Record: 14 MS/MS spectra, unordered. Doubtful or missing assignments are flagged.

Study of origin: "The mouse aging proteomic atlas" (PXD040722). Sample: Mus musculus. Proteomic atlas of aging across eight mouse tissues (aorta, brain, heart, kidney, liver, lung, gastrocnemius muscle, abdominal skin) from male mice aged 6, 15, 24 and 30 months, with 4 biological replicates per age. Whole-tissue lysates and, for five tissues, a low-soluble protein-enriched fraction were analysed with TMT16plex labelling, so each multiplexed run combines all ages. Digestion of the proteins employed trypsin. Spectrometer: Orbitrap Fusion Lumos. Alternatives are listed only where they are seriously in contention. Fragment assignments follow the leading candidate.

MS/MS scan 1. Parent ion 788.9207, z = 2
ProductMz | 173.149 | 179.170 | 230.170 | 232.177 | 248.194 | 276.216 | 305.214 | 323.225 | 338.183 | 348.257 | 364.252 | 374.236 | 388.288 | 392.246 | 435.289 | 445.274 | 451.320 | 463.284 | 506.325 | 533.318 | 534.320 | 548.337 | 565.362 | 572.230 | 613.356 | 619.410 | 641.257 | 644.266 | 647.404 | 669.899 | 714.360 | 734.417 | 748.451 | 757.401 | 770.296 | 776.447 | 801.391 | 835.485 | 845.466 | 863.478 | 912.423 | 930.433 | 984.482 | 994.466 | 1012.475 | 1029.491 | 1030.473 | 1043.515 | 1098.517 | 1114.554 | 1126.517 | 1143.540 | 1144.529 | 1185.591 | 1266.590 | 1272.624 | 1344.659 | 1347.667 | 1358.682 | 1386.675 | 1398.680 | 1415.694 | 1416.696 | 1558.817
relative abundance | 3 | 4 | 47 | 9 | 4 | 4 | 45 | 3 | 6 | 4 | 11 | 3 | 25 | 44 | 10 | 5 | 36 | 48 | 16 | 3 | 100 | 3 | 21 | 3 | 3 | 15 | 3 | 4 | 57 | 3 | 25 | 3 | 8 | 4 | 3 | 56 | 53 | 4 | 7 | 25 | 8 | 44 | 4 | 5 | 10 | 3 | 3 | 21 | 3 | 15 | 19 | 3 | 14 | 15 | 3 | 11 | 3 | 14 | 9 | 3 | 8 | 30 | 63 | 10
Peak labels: 451.32 y1; 565.36 y2; 714.36 y3; 801.39 y4; 930.43 y5; 1043.52 y6; 1114.55 y7; 1185.59 y8; 392.25 b1; 463.28 b2; 534.32 b3; 647.40 b4; 776.45 b5; 863.48 b6; 1012.48 b7; 1126.52 b8; 548.34 y2-17; 912.42 y5-18; 445.27 b2-18; 845.47 b6-18; 994.47 b7-18; 364.25 a1; 435.29 a2; 506.33 a3; 619.41 a4; 748.45 a5; 835.49 a6; 984.48 a7; 1098.52 a8; 305.21 intact tag
Top candidate: [+304.2071]-SAAIESC[+45.9877]NK[+304.2071]
Match probability: 90%
Close rivals: none in contention
Taxon: Mus musculus

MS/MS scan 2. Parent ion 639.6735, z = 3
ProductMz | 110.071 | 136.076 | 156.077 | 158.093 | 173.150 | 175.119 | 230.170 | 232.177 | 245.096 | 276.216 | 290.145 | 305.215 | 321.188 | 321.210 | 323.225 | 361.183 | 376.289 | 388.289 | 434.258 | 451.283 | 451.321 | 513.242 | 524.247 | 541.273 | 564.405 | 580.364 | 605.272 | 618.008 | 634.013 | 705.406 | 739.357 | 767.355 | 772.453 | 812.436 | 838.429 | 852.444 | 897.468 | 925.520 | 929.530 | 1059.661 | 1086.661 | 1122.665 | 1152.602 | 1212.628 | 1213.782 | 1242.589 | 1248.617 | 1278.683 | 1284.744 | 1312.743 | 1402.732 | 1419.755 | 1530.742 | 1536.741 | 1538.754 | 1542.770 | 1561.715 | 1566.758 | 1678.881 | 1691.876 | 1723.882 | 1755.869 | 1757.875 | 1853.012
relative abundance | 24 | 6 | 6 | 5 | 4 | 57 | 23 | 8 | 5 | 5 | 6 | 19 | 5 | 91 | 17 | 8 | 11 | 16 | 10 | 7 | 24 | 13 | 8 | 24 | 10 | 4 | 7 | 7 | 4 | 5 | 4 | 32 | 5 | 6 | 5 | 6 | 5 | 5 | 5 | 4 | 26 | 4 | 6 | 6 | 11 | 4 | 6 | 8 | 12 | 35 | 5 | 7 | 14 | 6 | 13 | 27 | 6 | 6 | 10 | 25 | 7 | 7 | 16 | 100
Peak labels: 175.12 y1; 290.15 y2; 361.18 y3; 605.27 y5; 434.26 b1; 767.36 b3; 1312.74 b5; 705.41 b6^2+; 158.09 y1-17; 541.27 y5-64; 1086.66 y7-64; 1419.76 y9-64; 739.36 a3; 1284.74 a5; 305.22 intact tag
Top candidate: (+304.21)-EW(+31.99)DLK(+304.21)PM(+15.99)ADR
Match probability: 80%
Close rivals: (+304.21)-EW(+31.99)DLK(+304.21)P(+15.99)MADR (5%)
The site of the modification is ambiguous.
Taxon: Mus musculus

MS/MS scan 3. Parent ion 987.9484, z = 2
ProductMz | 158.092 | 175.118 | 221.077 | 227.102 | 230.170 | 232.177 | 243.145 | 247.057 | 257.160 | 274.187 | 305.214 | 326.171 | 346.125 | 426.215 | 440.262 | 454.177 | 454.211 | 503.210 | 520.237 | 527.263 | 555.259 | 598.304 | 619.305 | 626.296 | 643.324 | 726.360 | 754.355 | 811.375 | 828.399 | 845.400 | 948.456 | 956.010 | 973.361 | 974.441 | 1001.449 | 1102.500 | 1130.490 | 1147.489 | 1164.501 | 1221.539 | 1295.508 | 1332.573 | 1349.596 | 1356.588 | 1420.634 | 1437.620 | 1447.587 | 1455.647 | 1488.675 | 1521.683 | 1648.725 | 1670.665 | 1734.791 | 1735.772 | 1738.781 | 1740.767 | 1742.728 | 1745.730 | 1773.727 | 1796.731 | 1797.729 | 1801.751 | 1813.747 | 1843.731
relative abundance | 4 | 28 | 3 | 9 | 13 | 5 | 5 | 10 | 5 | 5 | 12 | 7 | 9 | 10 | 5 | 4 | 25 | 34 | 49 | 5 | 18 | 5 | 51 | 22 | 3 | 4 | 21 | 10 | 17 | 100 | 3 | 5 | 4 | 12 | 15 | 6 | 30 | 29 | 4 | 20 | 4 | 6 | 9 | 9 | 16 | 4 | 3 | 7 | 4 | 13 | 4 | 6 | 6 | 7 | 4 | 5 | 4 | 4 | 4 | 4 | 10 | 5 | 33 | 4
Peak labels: 175.12 y1; 274.19 y2; 520.24 y4; 619.31 y5; 845.40 y7; 974.44 y8; 1221.54 y10; 1349.60 y11; 1420.63 y12; 1521.68 y13; 454.21 b1; 555.26 b2; 626.30 b3; 754.36 b4; 811.38 b5; 1001.45 b6; 1130.49 b7; 1356.59 b9; 1455.65 b10; 158.09 y1-17; 257.16 y2-17; 503.21 y4-17; 1147.49 y9-17; 1332.57 y11-17; 426.22 a1; 527.26 a2; 598.30 a3; 726.36 a4; 1102.50 a7; 227.10 internal EP; 247.06 internal PC[+45.9877]; 326.17 internal PEV; 346.13 internal VPC[+45.9877]; 305.21 intact tag
Top candidate: [+304.2071]-C[+45.9877]TAQGW[+3.9949]EPEVPC[+45.9877]VR
Match probability: 40%
Close rivals: none in contention

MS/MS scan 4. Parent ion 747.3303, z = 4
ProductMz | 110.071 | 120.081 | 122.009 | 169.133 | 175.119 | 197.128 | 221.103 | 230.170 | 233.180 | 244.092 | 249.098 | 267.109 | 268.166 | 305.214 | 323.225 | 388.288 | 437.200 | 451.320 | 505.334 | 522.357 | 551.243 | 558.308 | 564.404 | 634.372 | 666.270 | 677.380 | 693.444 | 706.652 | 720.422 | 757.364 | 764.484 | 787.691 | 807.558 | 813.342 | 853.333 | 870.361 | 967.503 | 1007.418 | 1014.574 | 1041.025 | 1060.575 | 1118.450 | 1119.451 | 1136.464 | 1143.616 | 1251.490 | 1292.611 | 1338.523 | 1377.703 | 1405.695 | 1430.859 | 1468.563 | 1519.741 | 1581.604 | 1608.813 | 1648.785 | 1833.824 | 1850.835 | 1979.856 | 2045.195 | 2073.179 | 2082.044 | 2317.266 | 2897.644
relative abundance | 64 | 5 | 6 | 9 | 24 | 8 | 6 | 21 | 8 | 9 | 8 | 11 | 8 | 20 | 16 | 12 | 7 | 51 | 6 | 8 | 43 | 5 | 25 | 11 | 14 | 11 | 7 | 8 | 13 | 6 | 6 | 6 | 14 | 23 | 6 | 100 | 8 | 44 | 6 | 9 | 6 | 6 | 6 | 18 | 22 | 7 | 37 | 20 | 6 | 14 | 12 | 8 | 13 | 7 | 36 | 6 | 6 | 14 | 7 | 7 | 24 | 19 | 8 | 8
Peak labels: 175.12 y1; 437.20 y3; 551.24 y4; 666.27 y5; 813.34 y6; 870.36 y7; 1007.42 y8; 1136.46 y9; 1251.49 y10; 1338.52 y11; 1581.60 y13; 1014.57 b4; 1143.62 b5; 1292.61 b6; 1405.70 b7; 1519.74 b8; 1648.79 b9; 1850.84 b11; 853.33 y7-17; 1118.45 y9-18; 1833.82 b11-17; 1377.70 a7; 244.09 internal NE; 249.10 internal EH-18; 267.11 internal EH; 110.07 Imm-H; 120.08 Imm-F; 305.21 intact tag; 1119.45 y9-18 iso1
Top candidate: [+304.2071]-K[+304.2071]AGC[+45.9877]EC[+45.9877]LNESDEHGFDNC[+45.9877]LR
Match probability: 90%
Close rivals: none in contention
Taxon: Mus musculus

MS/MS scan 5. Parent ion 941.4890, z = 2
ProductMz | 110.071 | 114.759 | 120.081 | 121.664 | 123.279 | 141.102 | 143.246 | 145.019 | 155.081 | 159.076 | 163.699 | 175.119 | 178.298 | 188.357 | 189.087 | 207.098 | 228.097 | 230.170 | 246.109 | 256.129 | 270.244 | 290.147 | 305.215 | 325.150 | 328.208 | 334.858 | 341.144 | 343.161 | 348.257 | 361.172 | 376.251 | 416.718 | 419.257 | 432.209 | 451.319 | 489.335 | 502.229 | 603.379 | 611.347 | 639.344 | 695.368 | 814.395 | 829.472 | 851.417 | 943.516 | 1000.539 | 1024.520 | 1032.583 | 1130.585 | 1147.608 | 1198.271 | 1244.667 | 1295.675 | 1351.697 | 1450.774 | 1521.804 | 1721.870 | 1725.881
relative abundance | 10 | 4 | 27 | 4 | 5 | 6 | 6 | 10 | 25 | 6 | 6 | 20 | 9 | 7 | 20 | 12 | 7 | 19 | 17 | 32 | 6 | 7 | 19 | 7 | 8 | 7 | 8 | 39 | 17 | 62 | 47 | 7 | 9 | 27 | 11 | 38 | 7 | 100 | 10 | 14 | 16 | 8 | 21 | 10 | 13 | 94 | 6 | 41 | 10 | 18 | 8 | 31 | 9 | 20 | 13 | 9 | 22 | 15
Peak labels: 207.10 y2; 361.17 y4; 432.21 y5; 376.25 b1; 489.34 b2; 603.38 b3; 829.47 b5; 943.52 b6; 1000.54 b7; 1147.61 b8; 1351.70 b10; 1450.77 b11; 1521.80 b12; 189.09 y2-18; 246.11 y3-18; 343.16 y4-18; 1130.59 b8-17; 348.26 a1; 155.08 internal PG; 159.08 internal GT; 256.13 internal PGT; 341.14 internal NPE; 120.08 Imm-F; 305.22 intact tag
Top candidate: (+304.21)-AINPENGFFGVAPGTS
Match probability: 99%
Close rivals: none in contention
Modified residues: a TMTpro tag on the N-terminus
Bonds covered: 11 of 15
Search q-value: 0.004
Specificity: one end was not made by the enzyme

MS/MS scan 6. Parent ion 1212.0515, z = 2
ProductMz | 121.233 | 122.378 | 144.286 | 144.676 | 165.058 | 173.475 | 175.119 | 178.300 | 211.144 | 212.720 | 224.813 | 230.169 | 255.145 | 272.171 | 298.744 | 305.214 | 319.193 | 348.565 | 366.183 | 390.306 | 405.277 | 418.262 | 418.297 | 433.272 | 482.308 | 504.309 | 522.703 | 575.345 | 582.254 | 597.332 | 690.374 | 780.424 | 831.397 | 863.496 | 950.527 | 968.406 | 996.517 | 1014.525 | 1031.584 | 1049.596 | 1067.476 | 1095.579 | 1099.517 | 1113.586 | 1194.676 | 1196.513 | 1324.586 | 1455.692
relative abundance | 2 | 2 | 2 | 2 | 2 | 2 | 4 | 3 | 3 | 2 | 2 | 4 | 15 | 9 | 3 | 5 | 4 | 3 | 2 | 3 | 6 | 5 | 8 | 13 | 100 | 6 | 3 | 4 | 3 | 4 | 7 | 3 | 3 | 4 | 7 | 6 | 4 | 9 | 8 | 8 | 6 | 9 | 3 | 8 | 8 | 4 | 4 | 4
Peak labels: 175.12 y1; 272.17 y2; 482.31 y4; 597.33 y5; 1099.52 y9; 1455.69 y12; 433.27 b1; 504.31 b2; 575.35 b3; 690.37 b4; 968.41 b6; 1067.48 b7; 1196.51 b8; 1324.59 b9; 255.15 y2-17; 405.28 a1; 211.14 internal PI; 305.21 intact tag
Top candidate: [+304.2071]-QAADC[+45.9877]EVEQWNSDDPIPR
Match probability: 90%
Close rivals: none in contention
Taxon: Mus musculus

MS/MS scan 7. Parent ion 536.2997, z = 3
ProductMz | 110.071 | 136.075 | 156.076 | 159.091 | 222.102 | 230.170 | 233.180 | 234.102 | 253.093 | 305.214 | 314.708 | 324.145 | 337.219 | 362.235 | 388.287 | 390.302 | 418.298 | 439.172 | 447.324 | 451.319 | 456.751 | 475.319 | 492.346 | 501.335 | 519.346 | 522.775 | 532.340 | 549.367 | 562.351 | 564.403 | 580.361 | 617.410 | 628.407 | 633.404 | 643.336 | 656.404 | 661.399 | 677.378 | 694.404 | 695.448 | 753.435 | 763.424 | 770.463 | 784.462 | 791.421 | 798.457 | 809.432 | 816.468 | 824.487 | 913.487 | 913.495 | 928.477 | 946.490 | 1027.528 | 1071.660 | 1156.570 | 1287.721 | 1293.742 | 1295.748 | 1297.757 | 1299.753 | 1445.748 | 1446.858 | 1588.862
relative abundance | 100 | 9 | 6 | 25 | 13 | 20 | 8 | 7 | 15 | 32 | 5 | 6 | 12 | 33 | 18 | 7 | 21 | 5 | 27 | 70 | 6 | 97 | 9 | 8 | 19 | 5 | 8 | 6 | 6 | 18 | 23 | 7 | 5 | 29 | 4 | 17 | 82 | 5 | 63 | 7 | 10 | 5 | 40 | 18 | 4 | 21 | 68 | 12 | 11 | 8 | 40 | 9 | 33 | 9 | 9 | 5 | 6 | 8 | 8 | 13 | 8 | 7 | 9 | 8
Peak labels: 451.32 y1; 580.36 y2; 694.40 y3; 809.43 y4; 946.49 y5; 362.24 b1; 475.32 b2; 661.40 b3; 798.46 b4; 913.49 b5; 1027.53 b6; 1156.57 b7; 562.35 y2-18; 677.38 y3-17; 791.42 y4-18; 928.48 y5-18; 447.32 a2; 633.40 a3; 770.46 a4; 253.09 internal HN(+0.98); 324.15 internal WH; 439.17 internal WHN(+0.98); 110.07 Imm-H; 159.09 Imm-W; 305.21 intact tag
Top candidate: (+304.21)-GIWHN(+0.98)NEK(+304.21)
Match probability: 99%
Close rivals: none in contention
Modified residues: a TMTpro tag on the N-terminus, deamidation on N5 and a TMTpro tag on K8
Bonds covered: 7 of 7
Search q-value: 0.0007
Taxon: Mus musculus

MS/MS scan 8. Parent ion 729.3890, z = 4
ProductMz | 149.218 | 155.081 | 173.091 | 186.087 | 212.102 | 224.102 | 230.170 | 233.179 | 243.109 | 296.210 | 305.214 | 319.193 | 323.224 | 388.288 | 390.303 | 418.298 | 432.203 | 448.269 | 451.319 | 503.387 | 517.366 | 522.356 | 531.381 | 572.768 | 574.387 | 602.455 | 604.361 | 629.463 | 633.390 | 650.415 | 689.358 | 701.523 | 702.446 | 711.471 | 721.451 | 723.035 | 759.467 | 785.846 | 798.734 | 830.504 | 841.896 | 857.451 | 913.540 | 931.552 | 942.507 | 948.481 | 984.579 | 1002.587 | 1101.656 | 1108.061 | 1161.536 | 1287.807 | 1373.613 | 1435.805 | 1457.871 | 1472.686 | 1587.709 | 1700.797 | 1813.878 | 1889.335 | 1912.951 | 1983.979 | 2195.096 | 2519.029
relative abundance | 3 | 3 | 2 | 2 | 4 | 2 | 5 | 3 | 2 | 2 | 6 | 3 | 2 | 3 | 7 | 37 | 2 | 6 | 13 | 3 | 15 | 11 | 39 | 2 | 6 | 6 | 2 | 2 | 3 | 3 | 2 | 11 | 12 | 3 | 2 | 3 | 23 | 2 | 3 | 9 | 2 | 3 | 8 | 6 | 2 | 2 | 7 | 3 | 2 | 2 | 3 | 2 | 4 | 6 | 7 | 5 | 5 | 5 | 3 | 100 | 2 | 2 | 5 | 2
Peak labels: 451.32 y1; 522.36 y2; 650.42 y3; 721.45 y4; 1161.54 y8; 1373.61 y10; 1472.69 y11; 1587.71 y12; 1700.80 y13; 1813.88 y14; 1912.95 y15; 1983.98 y16; 418.30 b1; 517.37 b2; 574.39 b3; 702.45 b4; 759.47 b5; 830.50 b6; 931.55 b7; 1002.59 b8; 1101.66 b9; 633.39 y3-17; 785.85 y12-17^2+; 841.90 y13-18^2+; 2195.10 y19-18; 913.54 b7-18; 984.58 b8-18; 390.30 a1; 155.08 internal AT-18; 173.09 internal AT; 186.09 internal GQ; 243.11 internal GQG; 305.21 intact tag
Top candidate: (+304.21)-LVGQGATAVLLDVPDSEGEAQAK(+304.21) plus a calcium ion in place of two protons (+37.947 Da), site not determined
Match probability: 90%
Close rivals: none in contention
Taxon: Mus musculus

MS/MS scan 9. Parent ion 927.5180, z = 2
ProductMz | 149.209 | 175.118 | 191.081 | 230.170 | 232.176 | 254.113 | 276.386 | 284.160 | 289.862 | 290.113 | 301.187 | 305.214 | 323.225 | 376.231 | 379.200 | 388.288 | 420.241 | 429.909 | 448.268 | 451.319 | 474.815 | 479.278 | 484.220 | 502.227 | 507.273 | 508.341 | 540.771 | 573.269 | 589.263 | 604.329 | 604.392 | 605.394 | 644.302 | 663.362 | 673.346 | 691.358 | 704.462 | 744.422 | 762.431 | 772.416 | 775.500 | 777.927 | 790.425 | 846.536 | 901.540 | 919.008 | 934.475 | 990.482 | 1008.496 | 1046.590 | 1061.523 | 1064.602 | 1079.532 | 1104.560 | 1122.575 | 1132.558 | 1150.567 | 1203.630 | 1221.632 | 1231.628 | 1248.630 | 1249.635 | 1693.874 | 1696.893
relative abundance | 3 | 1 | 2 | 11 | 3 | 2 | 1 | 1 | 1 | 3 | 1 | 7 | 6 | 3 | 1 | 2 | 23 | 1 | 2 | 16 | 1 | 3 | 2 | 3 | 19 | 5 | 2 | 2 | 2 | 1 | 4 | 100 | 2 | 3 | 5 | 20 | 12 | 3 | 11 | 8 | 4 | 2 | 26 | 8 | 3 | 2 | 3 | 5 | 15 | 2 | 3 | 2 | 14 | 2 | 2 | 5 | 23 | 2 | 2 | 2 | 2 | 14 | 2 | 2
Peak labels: 451.32 y1; 508.34 y2; 605.39 y3; 704.46 y4; 775.50 y5; 846.54 y6; 1064.60 y7; 420.24 b1; 507.27 b2; 604.33 b3; 691.36 b4; 790.43 b5; 1008.50 b6; 1079.53 b7; 1150.57 b8; 1249.64 b9; 673.35 b4-18; 772.42 b5-18; 990.48 b6-18; 1061.52 b7-18; 1132.56 b8-18; 1231.63 b9-18; 479.28 a2; 663.36 a4; 762.43 a5; 1122.58 a8; 919.01 prec-17^2+; 284.16 internal PSV; 290.11 internal W(+31.99)A; 502.23 internal PSVW(+31.99); 573.27 internal PSVW(+31.99)A; 644.30 internal PSVW(+31.99)AA; 305.21 intact tag
Top candidate: (+304.21)-DSPSVW(+31.99)AAVPGK(+304.21)
Match probability: 90%
Close rivals: none in contention
Modified residues: a TMTpro tag on the N-terminus, dioxidation on W6 and a TMTpro tag on K12
Bonds covered: 11 of 11
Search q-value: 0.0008
Taxon: Mus musculus

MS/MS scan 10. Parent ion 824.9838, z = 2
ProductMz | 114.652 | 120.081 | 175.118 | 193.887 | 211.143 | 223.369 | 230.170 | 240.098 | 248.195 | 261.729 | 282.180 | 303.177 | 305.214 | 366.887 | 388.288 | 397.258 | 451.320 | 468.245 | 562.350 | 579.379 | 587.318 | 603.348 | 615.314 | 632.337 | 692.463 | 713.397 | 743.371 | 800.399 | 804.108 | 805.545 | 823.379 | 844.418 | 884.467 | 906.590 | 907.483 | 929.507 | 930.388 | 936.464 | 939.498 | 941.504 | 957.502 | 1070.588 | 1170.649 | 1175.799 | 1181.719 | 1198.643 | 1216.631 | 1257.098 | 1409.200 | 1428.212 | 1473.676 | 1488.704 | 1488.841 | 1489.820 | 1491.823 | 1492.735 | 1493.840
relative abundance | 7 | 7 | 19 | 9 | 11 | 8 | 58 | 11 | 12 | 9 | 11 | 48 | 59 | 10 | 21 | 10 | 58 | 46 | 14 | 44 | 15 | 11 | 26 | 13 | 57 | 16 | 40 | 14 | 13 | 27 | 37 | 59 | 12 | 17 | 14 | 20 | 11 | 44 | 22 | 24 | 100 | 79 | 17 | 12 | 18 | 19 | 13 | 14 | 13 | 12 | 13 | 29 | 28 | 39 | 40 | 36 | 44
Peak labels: 451.32 y1; 579.38 y2; 692.46 y3; 805.55 y4; 906.59 y5; 1181.72 y7; 468.25 b1; 615.31 b2; 743.37 b3; 844.42 b4; 957.50 b5; 1070.59 b6; 1198.64 b7; 562.35 y2-17; 939.50 b5-18; 587.32 a2; 929.51 a5; 1170.65 a7; 120.08 Imm-F; 305.21 intact tag
Top candidate: (+304.21)-M(+31.99)FQTLIQK(+304.21)
Match probability: 90%
Close rivals: none in contention
Modified residues: a TMTpro tag on the N-terminus, dioxidation on M1 and a TMTpro tag on K8
Bonds covered: 7 of 7
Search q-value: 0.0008
Taxon: Mus musculus

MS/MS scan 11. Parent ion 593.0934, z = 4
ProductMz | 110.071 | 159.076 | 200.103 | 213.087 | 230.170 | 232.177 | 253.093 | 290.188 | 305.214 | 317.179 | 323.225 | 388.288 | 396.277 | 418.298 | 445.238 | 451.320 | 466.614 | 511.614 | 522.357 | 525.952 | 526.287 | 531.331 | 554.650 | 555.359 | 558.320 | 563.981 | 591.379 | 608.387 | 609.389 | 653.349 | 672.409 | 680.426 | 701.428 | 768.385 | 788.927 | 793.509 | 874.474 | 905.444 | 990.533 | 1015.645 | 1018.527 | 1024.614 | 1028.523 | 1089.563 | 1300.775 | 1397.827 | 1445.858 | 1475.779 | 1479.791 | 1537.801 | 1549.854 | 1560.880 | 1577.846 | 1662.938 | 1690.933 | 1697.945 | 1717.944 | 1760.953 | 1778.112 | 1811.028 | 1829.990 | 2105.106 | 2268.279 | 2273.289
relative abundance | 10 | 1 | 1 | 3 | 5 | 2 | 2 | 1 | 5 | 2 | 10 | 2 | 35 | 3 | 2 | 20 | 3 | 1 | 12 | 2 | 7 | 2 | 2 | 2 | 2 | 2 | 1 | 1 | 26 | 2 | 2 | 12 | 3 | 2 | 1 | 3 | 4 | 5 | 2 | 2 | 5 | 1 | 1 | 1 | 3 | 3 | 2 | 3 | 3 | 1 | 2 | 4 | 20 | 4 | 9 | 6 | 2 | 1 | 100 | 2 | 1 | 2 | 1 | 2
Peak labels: no assignments
Top candidate: none found

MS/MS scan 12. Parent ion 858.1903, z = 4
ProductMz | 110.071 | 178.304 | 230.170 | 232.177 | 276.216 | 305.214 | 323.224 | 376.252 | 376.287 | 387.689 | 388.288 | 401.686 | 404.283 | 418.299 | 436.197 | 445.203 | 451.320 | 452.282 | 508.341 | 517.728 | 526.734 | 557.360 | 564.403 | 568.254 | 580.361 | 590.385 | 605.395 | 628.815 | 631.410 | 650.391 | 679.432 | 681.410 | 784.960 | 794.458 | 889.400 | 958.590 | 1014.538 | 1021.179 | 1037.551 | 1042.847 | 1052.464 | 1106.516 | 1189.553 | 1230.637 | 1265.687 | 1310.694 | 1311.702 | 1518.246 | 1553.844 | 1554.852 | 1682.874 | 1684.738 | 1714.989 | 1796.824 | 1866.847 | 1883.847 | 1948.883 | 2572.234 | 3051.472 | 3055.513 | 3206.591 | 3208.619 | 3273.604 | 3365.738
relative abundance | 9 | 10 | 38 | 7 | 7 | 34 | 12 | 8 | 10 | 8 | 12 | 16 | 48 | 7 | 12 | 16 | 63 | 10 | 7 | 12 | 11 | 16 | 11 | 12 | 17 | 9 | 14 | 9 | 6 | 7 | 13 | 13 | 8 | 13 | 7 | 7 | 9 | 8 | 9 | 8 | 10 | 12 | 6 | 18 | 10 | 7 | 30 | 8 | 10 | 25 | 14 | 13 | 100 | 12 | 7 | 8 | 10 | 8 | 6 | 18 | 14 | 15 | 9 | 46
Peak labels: 451.32 y1; 580.36 y2; 681.41 y3; 557.36 y4^2+; 650.39 y6^2+; 452.28 b1; 1796.82 b12; 1883.85 b13; 110.07 Imm-H; 305.21 intact tag
Top candidate: [+304.2071]-FHTVRDEEC[+45.9877]SELSM[+15.9949]VADK[+304.2071]TEK[+304.2071] selected as M+1
Match probability: 90%
Close rivals: none in contention

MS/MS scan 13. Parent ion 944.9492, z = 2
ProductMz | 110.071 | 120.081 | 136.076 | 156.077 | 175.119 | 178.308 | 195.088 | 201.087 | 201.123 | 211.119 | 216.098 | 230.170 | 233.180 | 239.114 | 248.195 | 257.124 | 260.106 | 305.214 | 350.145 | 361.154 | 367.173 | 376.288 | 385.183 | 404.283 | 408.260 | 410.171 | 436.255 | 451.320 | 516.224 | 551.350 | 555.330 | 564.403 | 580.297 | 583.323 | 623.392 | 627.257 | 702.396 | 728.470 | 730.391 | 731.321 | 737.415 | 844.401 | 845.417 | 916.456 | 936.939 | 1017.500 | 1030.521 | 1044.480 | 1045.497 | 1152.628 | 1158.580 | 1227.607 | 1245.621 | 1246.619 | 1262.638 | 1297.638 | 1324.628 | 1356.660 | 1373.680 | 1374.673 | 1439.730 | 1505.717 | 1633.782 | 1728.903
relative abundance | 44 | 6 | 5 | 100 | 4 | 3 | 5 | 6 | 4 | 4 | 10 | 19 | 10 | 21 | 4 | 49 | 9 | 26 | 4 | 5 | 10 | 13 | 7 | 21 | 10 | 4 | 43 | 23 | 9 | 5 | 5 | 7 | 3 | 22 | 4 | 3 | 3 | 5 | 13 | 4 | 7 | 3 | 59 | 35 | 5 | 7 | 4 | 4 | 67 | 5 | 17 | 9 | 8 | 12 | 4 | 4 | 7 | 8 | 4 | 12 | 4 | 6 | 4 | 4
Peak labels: 156.08 y1; 257.12 y2; 385.18 y3; 516.22 y4; 731.32 y6; 844.40 y7; 1044.48 y9; 436.26 b1; 583.32 b2; 730.39 b3; 845.42 b4; 916.46 b5; 1045.50 b6; 1158.58 b7; 1245.62 b8; 1373.68 b9; 239.11 y2-18; 367.17 y3-18; 627.26 y5-17; 1227.61 b8-18; 408.26 a1; 555.33 a2; 702.40 a3; 1017.50 a6; 201.09 internal AE; 201.12 internal LS; 216.10 internal SQ; 260.11 internal QM; 361.15 internal MQT; 410.17 internal FFD; 110.07 Imm-H; 120.08 Imm-F; 305.21 intact tag; 1246.62 b8 iso1
Top candidate: (+304.21)-MFFDAELSQMQTH
Match probability: 99%
Close rivals: none in contention
Modified residues: a TMTpro tag on the N-terminus
Bonds covered: 12 of 12
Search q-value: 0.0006
Specificity: one end was not made by the enzyme

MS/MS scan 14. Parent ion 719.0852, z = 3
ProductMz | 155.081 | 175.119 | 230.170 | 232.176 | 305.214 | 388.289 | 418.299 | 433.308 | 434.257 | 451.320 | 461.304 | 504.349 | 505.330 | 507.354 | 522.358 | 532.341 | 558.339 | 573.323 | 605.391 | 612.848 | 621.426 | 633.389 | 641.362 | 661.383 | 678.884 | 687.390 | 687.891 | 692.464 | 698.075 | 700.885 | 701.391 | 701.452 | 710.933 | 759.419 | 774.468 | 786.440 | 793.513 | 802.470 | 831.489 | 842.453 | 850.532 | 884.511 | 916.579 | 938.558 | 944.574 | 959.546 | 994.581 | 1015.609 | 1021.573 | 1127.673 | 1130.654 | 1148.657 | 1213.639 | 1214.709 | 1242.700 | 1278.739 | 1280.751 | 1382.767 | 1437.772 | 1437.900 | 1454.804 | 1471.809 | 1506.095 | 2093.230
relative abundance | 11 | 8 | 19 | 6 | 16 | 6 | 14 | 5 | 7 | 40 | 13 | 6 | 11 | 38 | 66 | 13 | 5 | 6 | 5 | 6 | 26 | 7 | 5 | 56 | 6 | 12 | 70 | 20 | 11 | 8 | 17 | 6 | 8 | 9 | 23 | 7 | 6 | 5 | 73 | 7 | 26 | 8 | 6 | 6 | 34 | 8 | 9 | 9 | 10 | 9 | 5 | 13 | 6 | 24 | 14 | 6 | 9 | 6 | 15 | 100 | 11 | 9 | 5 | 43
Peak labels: 451.32 y1; 418.30 b1; 532.34 b2; 661.38 b3; 774.47 b4; 831.49 b5; 433.31 y1-18; 786.44 b11-17^2+; 504.35 a2; 633.39 a3; 305.21 intact tag
Top candidate: (+304.21)-LNELGYRLPLN(+0.98)DK(+304.21) selected as M+1
Match probability: 90%
Close rivals: none in contention
Modified residues: a TMTpro tag on the N-terminus, deamidation on N11 and a TMTpro tag on K13
Bonds covered: 6 of 12
Taxon: Mus musculus